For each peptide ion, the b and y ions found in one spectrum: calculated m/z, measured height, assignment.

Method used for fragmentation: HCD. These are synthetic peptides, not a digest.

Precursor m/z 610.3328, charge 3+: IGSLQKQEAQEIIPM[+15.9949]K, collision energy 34
147.113   5% y1
171.113   11% b2
258.145   10% b3
294.148   7% y2
309.188   1% y5++
391.201   100% y3
442.745   2% b8++
478.264   2% b9++
499.287   3% b5
504.285   11% y4
542.293   2% b10++
606.815   3% b11++
617.369   5% y5
627.382   2% b6
665.855   3% y11++
746.412   7% y6
755.441   3% b7
786.427   1% y13++
829.943   1% y14++
858.453   4% y15++
874.470   3% y7
884.484   4% b8
945.507   2% y8
955.521   6% b9
1074.550   2% y9
1202.609   2% y10
1212.622   3% b11
1325.706   4% b12

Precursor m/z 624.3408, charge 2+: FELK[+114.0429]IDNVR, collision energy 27
175.119   9% y1
274.187   5% y2
277.118   65% b2
388.230   16% y3
390.202   10% b3
429.743   14% y6++
486.285   100% y7++
503.257   44% y4
550.807   7% y8++
616.341   92% y5
632.340   18% b4
745.424   8% b5
858.479   47% y6
860.451   3% b6
971.563   44% y7
974.494   1% b7
1073.563   2% b8
1100.606   4% y8

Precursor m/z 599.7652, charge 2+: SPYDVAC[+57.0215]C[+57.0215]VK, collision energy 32
147.113   11% y1
185.092   51% b2
246.181   5% y2
348.155   12% b3
406.212   18% y3
463.182   37% b4
507.723   4% y8++
556.249   67% y9++
562.251   10% b5
566.242   35% y4
633.288   4% b6
637.280   79% y5
736.348   56% y6
851.375   100% y7
1014.438   75% y8
1111.491   2% y9

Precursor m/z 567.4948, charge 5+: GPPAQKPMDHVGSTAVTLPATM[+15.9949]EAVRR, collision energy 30
155.081   8% b2
175.119   5% y1
252.134   2% b3
323.171   2% b4
349.519   24% y9+++
439.729   3% y7++
451.230   4% b5
475.248   7% y8++
501.326   1% y4
523.774   100% y9++
530.256   2% b10++
558.947   1% b17+++
579.325   2% b6
579.790   2% b11++
580.316   10% y10++
608.301   3% b12++
630.840   23% y11++
651.817   5% b13++
680.374   4% y12++
702.340   6% b14++
737.859   26% b15++
752.381   5% y21+++
778.380   2% b23+++
787.393   13% b16++
837.917   9% b17++
1158.572   1% b11

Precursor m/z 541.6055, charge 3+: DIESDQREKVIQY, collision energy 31
182.081   31% y1
229.118   34% b2
310.140   19% y2
358.161   4% b3
423.224   5% y3
532.298   23% y8++
589.812   6% y9++
600.796   2% b10++
633.328   28% y10++
657.338   2% b11++
697.849   100% y11++

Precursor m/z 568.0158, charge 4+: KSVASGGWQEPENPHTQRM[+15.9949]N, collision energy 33
133.061   9% y1
216.134   2% b2
280.096   1% y2
315.203   5% b3
386.240   8% b4
387.201   13% b8++
401.685   11% y6++
413.856   28% y10+++
436.197   4% y3
450.211   21% y7++
451.230   6% b9++
473.272   6% b5
507.233   12% y8++
515.751   3% b10++
530.293   6% b6
564.256   6% y4
571.754   8% y9++
587.315   42% b7
620.280   100% y10++
665.304   12% y5
684.802   14% y11++
685.310   9% y18+++
748.831   4% y12++
773.394   23% b8
802.362   5% y6
899.415   16% y7
901.453   8% b9
1013.458   3% y8
1030.495   2% b10
1239.553   2% y10

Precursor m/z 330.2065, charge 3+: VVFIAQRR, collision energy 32
175.119   70% y1
199.144   9% b2
230.143   2% y3++
265.662   12% y4++
322.204   27% y5++
331.220   3% y2
395.738   100% y6++
445.272   35% y7++
459.279   4% y3
530.316   25% y4
643.400   10% y5
790.468   3% y6